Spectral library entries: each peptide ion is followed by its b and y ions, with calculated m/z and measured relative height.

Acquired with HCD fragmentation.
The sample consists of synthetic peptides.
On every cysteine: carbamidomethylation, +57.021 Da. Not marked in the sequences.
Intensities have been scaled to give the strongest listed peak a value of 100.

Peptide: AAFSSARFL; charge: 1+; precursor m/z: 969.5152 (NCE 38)
1. 143.081 ... 31% = b2
2. 279.170 ... 58% = y2
3. 290.150 ... 97% = b3
4. 377.182 ... 50% = b4
5. 435.271 ... 36% = y3
6. 464.214 ... 14% = b5
7. 506.309 ... 28% = y4
8. 535.251 ... 14% = b6
9. 593.341 ... 17% = y5
10. 680.373 ... 11% = y6
11. 691.352 ... 100% = b7
12. 827.441 ... 8% = y7
13. 838.421 ... 28% = b8

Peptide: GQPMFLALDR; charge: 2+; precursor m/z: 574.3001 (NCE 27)
1. 175.119 ... 3% = y1
2. 186.087 ... 24% = b2
3. 283.140 ... 1% = b3
4. 290.146 ... 2% = y2
5. 403.230 ... 4% = y3
6. 474.267 ... 10% = y4
7. 481.760 ... 100% = y8²⁺
8. 587.351 ... 11% = y5
9. 734.420 ... 29% = y6
10. 865.460 ... 8% = y7
11. 962.513 ... 67% = y8

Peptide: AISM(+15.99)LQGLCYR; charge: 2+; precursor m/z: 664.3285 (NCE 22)
1. 175.119 ... 8% = y1
2. 185.128 ... 18% = b2
3. 272.160 ... 6% = b3
4. 338.182 ... 11% = y2
5. 419.196 ... 14% = b4
6. 455.234 ... 1% = y7²⁺
7. 498.213 ... 35% = y3
8. 528.752 ... 11% = y8²⁺
9. 532.280 ... 19% = b5
10. 572.268 ... 100% = y9²⁺
11. 611.297 ... 10% = y4
12. 628.810 ... 5% = y10²⁺
13. 660.339 ... 21% = b6
14. 668.318 ... 73% = y5
15. 717.360 ... 5% = b7
16. 796.377 ... 45% = y6
17. 830.444 ... 9% = b8
18. 909.461 ... 27% = y7
19. 990.475 ... 3% = b9
20. 1056.496 ... 6% = y8
21. 1143.529 ... 25% = y9
22. 1153.538 ... 2% = b10

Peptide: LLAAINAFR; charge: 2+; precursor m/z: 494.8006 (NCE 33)
1. 175.119 ... 4% = y1
2. 227.175 ... 30% = b2
3. 298.213 ... 10% = b3
4. 310.679 ... 1% = y5²⁺
5. 322.187 ... 2% = y2
6. 369.250 ... 3% = b4
7. 393.224 ... 3% = y3
8. 507.267 ... 17% = y4
9. 620.352 ... 18% = y5
10. 691.389 ... 27% = y6
11. 762.426 ... 100% = y7
12. 875.510 ... 10% = y8

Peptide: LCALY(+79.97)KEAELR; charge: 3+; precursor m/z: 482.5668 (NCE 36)
1. 175.119 ... 49% = y1
2. 274.122 ... 22% = b2
3. 288.203 ... 100% = y2
4. 345.159 ... 39% = b3
5. 373.214 ... 10% = y6²⁺
6. 417.246 ... 26% = y3
7. 488.283 ... 82% = y4
8. 494.729 ... 88% = y7²⁺
9. 551.271 ... 67% = y8²⁺
10. 586.789 ... 57% = y9²⁺
11. 617.325 ... 97% = y5
12. 666.805 ... 26% = y10²⁺
13. 745.420 ... 95% = y6
14. 988.450 ... 73% = y7
15. 1101.534 ... 27% = y8
16. 1172.571 ... 2% = y9

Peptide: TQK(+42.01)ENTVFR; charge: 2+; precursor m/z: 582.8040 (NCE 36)
1. 175.119 ... 16% = y1
2. 230.114 ... 22% = b2
3. 322.187 ... 18% = y2
4. 400.219 ... 8% = b3
5. 421.256 ... 9% = y3
6. 468.251 ... 1% = y7²⁺
7. 522.303 ... 12% = y4
8. 636.346 ... 40% = y5
9. 765.389 ... 62% = y6
10. 935.495 ... 100% = y7
11. 1063.553 ... 1% = y8

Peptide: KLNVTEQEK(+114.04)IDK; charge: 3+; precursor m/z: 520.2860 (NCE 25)
1. 147.113 ... 35% = y1
2. 242.186 ... 7% = b2
3. 262.140 ... 54% = y2
4. 278.676 ... 14% = b5²⁺
5. 309.184 ... 14% = y4²⁺
6. 343.198 ... 6% = b6²⁺
7. 356.229 ... 14% = b3
8. 373.706 ... 6% = y5²⁺
9. 375.224 ... 56% = y3
10. 407.227 ... 11% = b7²⁺
11. 437.735 ... 29% = y6²⁺
12. 455.298 ... 69% = b4
13. 471.748 ... 5% = b8²⁺
14. 502.256 ... 9% = y7²⁺
15. 552.780 ... 26% = y8²⁺
16. 556.345 ... 43% = b5
17. 592.817 ... 22% = b9²⁺
18. 602.314 ... 10% = y9²⁺
19. 617.362 ... 84% = y4
20. 649.359 ... 13% = b10²⁺
21. 659.336 ... 16% = y10²⁺
22. 685.388 ... 71% = b6
23. 706.873 ... 33% = b11²⁺
24. 715.878 ... 24% = y11²⁺
25. 746.404 ... 100% = y5
26. 813.446 ... 33% = b7
27. 874.463 ... 55% = y6
28. 942.489 ... 18% = b8
29. 1003.505 ... 24% = y7
30. 1104.553 ... 7% = y8

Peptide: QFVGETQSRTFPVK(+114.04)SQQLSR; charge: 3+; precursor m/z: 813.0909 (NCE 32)
1. 175.119 ... 5% = y1
2. 276.134 ... 14% = b2
3. 375.203 ... 3% = b3
4. 480.765 ... 3% = y7²⁺
5. 578.825 ... 12% = y9²⁺
6. 631.352 ... 3% = y5
7. 718.384 ... 12% = y6
8. 824.450 ... 9% = y13²⁺
9. 888.479 ... 10% = y14²⁺
10. 939.003 ... 37% = y15²⁺
11. 960.522 ... 12% = y7
12. 1003.524 ... 12% = y16²⁺
13. 1032.019 ... 100% = b17²⁺
14. 1059.591 ... 4% = y8
15. 1081.569 ... 83% = y18²⁺
16. 1155.104 ... 11% = y19²⁺
17. 1156.643 ... 14% = y9

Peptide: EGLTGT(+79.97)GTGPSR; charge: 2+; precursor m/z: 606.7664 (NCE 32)
1. 175.119 ... 13% = y1
2. 187.071 ... 66% = b2
3. 300.155 ... 28% = b3
4. 359.204 ... 14% = y3
5. 378.158 ... 7% = y7²⁺
6. 401.203 ... 14% = b4
7. 406.669 ... 3% = y8²⁺
8. 416.225 ... 82% = y4
9. 457.192 ... 24% = y9²⁺
10. 755.308 ... 23% = y7
11. 812.330 ... 100% = y8
12. 913.378 ... 73% = y9
13. 1026.462 ... 3% = y10

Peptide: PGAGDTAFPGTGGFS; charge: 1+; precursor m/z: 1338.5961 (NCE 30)
1. 155.081 ... 4% = b2
2. 226.119 ... 3% = b3
3. 283.140 ... 5% = b4
4. 398.167 ... 35% = b5
5. 499.215 ... 11% = b6
6. 570.252 ... 18% = b7
7. 622.283 ... 100% = y7
8. 717.320 ... 28% = b8
9. 769.352 ... 21% = y8
10. 1233.553 ... 4% = b14

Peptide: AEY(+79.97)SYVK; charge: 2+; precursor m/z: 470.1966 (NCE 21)
1. 147.113 ... 15% = y1
2. 201.087 ... 39% = b2
3. 246.181 ... 4% = y2
4. 409.245 ... 2% = y3
5. 434.678 ... 17% = y6²⁺
6. 444.117 ... 8% = b3
7. 496.277 ... 9% = y4
8. 531.149 ... 2% = b4
9. 694.212 ... 5% = b5
10. 739.306 ... 100% = y5
11. 793.280 ... 4% = b6
12. 868.349 ... 18% = y6

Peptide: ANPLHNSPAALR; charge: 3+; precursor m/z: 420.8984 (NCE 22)
1. 175.119 ... 1% = y1
2. 186.087 ... 20% = b2
3. 264.169 ... 10% = y5²⁺
4. 288.203 ... 2% = y2
5. 359.240 ... 4% = y3
6. 430.277 ... 6% = y4
7. 433.236 ... 22% = y8²⁺
8. 489.778 ... 5% = y9²⁺
9. 527.330 ... 13% = y5
10. 538.304 ... 100% = y10²⁺
11. 595.325 ... 4% = y11²⁺
12. 614.362 ... 3% = y6
13. 728.405 ... 7% = y7
14. 865.464 ... 3% = y8